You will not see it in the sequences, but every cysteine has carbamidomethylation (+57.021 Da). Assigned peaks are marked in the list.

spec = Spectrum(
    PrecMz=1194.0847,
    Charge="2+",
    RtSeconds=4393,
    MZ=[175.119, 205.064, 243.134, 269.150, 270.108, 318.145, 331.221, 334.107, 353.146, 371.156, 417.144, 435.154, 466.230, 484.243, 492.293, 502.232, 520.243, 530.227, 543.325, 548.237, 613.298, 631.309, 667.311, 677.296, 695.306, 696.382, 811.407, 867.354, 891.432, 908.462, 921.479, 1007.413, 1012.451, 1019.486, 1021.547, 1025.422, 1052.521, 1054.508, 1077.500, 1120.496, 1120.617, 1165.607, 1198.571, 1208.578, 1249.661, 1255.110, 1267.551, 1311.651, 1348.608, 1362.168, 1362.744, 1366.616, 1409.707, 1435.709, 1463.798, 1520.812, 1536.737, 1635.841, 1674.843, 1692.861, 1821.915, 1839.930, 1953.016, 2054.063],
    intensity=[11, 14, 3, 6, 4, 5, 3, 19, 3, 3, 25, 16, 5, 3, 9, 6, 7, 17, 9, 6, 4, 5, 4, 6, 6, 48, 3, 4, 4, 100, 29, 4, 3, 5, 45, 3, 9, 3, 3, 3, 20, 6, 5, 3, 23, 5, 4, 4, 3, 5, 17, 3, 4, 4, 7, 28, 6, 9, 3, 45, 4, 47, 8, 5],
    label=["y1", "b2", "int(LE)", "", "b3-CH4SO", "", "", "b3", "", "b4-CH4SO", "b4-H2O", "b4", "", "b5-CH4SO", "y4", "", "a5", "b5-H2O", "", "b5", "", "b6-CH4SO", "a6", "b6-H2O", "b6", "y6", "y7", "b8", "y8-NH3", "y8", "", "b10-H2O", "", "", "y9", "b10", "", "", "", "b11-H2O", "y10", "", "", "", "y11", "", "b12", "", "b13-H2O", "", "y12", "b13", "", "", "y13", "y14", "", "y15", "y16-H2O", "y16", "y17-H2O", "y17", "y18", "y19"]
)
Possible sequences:
1) M[Oxidation]GETIFGDGTLEVLPDGFGFLR (confidence 99%)
PTMs: oxidation on M1
Calculated mass: 2386.1515 Da
Mass error: +1.4 ppm
Matched intensity: 82%
Bonds covered: 17 of 21
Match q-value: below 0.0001
Protein: Transcription termination factor Rho (rho, A0AAE5ZEC5)
Species: Cupriavidus necator

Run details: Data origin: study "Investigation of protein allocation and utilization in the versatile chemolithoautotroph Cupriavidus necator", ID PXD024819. Sample source (organism): Cupriavidus necator H16. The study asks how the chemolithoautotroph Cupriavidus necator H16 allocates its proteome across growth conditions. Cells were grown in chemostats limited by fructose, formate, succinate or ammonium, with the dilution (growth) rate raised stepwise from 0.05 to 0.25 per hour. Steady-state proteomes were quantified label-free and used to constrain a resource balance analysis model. Experimental condition: strain: H16 (DSM 428); genome: GCA_000009285.2; material: whole cells; setting: chemostat steady state; medium: minimal medium, ammonium limitation (fructose carbon source); dilution rate: 0.25 per hour. Digested with trypsin. Mass spectrometer Q Exactive HF, fragmentation HCD.